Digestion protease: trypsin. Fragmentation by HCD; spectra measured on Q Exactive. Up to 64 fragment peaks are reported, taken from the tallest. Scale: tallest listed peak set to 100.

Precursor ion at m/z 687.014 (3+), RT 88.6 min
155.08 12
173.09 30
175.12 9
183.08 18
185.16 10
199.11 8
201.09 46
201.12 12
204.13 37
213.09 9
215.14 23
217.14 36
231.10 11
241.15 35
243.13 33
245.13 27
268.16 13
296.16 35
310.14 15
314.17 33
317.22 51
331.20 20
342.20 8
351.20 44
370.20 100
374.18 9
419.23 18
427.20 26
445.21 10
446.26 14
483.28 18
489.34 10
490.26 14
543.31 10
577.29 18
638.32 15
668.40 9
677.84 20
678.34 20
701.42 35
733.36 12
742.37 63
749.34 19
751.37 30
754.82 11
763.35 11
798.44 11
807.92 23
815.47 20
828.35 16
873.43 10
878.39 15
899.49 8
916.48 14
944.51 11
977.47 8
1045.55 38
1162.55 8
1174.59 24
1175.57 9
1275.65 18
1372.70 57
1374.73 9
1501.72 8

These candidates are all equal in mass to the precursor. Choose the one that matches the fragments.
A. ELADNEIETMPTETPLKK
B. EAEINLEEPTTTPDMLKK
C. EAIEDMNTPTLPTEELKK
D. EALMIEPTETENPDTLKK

The peptide is EALMIEPTETENPDTLKK (D).

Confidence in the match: 99%
Matched peaks: {"173.09": "a2", "183.08": "b2-H2O", "199.11": "int. PT", "201.09": "b2", "213.09": "int. PD", "215.14": "int. TL", "217.14": "int. LM-CO", "231.10": "int. TE", "243.13": "int. IE", "245.13": "int. LM", "296.16": "b3-H2O", "314.17": "b3", "342.20": "y6-H2O^2+", "374.18": "int. MIE", "427.20": "b4-H2O", "445.21": "b4", "489.34": "y4", "638.32": "y11^2+", "677.84": "y12-H2O^2+", "678.34": "y12-NH3^2+", "701.42": "y6", "742.37": "y13-H2O^2+", "751.37": "y13^2+", "798.44": "y7-NH3", "807.92": "y14^2+", "815.47": "y7", "873.43": "y15^2+", "944.51": "y8", "1045.55": "y9", "1174.59": "y10", "1275.65": "y11", "1372.70": "y12", "1501.72": "y13"}